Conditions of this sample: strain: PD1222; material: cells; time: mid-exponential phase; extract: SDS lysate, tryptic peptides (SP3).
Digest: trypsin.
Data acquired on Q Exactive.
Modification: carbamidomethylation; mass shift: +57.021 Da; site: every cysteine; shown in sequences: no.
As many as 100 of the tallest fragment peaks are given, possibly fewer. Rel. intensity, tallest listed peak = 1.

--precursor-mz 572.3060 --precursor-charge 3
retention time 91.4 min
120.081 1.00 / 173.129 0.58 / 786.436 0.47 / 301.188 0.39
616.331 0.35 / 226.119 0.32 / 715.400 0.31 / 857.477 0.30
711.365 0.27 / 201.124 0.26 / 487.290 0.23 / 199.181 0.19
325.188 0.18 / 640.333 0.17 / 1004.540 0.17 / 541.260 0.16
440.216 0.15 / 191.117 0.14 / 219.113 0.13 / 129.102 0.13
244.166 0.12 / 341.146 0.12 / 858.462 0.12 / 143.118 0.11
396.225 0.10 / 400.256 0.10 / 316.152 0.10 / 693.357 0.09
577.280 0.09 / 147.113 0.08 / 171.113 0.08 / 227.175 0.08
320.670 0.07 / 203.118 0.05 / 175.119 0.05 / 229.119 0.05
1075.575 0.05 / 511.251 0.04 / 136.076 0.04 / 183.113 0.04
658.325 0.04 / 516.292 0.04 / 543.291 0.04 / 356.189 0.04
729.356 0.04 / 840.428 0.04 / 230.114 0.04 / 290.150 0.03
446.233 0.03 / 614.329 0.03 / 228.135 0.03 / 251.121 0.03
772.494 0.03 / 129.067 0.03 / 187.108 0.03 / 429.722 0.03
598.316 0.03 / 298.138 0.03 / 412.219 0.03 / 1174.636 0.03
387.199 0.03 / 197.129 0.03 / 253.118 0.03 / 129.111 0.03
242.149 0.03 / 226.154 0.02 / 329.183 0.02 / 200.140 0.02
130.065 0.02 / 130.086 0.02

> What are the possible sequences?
{"TVDPQVAFAAVESVGPK": "near certain, 99%"}

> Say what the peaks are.
120.081	imm F
129.102	y_1-H2O
130.086	y_1-NH3
143.118	VA-CO internal
147.113	y_1
171.113	VA internal
173.129	a_2
183.113	b_2-H2O
187.108	SV internal
191.117	AF-CO internal
200.140	QV-CO internal
201.124	b_2
219.113	AF internal
226.119	PQ internal
226.154	y_2-H2O
228.135	QV internal
229.119	VE internal
242.149	AAV internal
244.166	y_2
290.150	AFA internal
298.138	b_3-H2O
301.188	y_3
316.152	b_3
325.188	PQV internal
341.146	DPQ internal
396.225	PQVA internal
400.256	y_4
440.216	VDPQ internal
487.290	y_5
541.260	b_5
543.291	PQVAF internal
598.316	y_6-H2O
614.329	PQVAFA internal
616.331	y_6
640.333	b_6
693.357	b_7-H2O
711.365	b_7
715.400	y_7
786.436	y_8
840.428	b_8-H2O
857.477	y_9
1004.540	y_10
1075.575	y_11
1174.636	y_12

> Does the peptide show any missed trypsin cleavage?
Missed cleavages: none.

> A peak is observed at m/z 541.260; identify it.
m/z 541.260 is assigned as b_5, that is, the first 5 residues (TVDPQ), charge 1+.

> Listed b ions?
b2, b3, b5, b6 and b7.

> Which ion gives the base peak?
m/z 120.081 is identified as imm F, representing the immonium ion of phenylalanine.